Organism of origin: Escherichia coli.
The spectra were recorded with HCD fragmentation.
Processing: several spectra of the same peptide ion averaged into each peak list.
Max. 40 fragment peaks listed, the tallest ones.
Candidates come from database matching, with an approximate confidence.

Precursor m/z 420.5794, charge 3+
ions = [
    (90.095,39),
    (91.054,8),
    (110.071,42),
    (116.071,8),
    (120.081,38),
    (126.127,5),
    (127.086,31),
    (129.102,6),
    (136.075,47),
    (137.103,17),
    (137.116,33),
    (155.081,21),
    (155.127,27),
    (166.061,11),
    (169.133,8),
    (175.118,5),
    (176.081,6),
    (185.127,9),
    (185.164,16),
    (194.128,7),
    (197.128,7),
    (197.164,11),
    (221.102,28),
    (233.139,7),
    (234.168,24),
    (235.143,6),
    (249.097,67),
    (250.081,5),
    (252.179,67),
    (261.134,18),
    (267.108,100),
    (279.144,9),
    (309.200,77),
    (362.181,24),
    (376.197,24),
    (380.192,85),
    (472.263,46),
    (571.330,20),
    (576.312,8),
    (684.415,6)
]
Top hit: EHIPVLVYGPK(+8.01) (prob. 99%)
Modifications: a heavy SILAC label on K11
Molecular formula: C54[13C]6H94N12[15N]2O15
Theoretical neutral mass: 1258.7165 Da
Share of listed intensity explained: 72%
Bond coverage: 8 of 10
Protein: Phosphopentomutase (deoB, P0A6K6)
Location: 362-372
Species: Escherichia coli
Order not fixed by the main ion series: E1-H2, P4-V5
Fragment annotation: 110.071 [H immonium], 127.086 [GP-CO internal], 136.075 [Y immonium], 137.116 [y_1-H2O], 155.081 [GP internal], 155.127 [y_1], 169.133 [PV-CO internal], 197.128 [PV internal], 234.168 [y_2-H2O], 249.097 [b_2-H2O], 252.179 [y_2], 267.108 [b_2], 309.200 [y_3], 362.181 [b_3-H2O], 380.192 [b_3], 472.263 [y_4], 571.330 [y_5], 576.312 [b_5], 684.415 [y_6]